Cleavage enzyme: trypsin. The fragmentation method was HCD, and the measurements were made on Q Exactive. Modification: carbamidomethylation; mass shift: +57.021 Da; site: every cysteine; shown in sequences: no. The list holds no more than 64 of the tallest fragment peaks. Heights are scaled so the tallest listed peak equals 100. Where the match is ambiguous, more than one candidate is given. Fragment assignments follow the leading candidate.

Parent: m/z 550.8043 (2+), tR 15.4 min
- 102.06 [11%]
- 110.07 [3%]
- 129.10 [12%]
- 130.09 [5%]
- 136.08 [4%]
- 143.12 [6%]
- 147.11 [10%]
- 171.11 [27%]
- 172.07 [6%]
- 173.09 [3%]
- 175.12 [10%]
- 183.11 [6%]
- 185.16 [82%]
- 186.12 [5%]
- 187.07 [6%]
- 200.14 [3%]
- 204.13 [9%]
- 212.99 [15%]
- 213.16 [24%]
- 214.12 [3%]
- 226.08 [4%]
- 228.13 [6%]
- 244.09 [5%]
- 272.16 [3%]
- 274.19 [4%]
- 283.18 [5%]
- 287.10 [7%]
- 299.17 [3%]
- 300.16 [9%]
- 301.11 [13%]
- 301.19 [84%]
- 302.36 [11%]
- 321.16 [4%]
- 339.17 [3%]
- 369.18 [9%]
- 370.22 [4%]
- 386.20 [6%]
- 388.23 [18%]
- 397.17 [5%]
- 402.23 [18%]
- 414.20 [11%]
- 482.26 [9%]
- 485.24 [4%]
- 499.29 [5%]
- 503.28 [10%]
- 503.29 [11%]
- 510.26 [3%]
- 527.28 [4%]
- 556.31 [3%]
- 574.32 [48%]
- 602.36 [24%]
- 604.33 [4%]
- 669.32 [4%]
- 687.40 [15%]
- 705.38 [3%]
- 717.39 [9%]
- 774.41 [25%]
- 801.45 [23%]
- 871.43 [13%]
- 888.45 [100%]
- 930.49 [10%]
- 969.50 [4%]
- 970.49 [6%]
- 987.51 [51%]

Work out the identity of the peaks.
102.06 is E immonium | 129.10 is y1-H2O | 130.09 is y1-NH3 | 143.12 is a2 | 147.11 is y1 | 171.11 is b2 | 173.09 is int. AT | 186.12 is y2-H2O | 187.07 is int. GE | 200.14 is int. NL-CO | 204.13 is y2 | 226.08 is int. EN-H2O | 228.13 is int. NL | 244.09 is int. EN | 272.16 is a3 | 283.18 is y3-H2O | 299.17 is int. NLA | 300.16 is b3 | 301.11 is int. GEN | 301.19 is y3 | 386.20 is a4 | 397.17 is b4-NH3 | 402.23 is y4 | 414.20 is b4 | 499.29 is a5 | 503.28 is y5 | 510.26 is b5-NH3 | 527.28 is b5 | 556.31 is y6-H2O | 574.32 is y6 | 687.40 is y7 | 801.45 is y8 | 930.49 is y9 | 969.50 is y10-H2O | 970.49 is y10-NH3 | 987.51 is y10

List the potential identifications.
{"IGENLATTPGK": 0.90}

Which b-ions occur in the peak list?
b2, b3, b4 and b5.

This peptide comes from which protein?
Class I poly(R)-hydroxyalkanoic acid synthase (phaC, A0A4Q5N754), residues 209 to 219 (not unique: other genes encoding it, 2).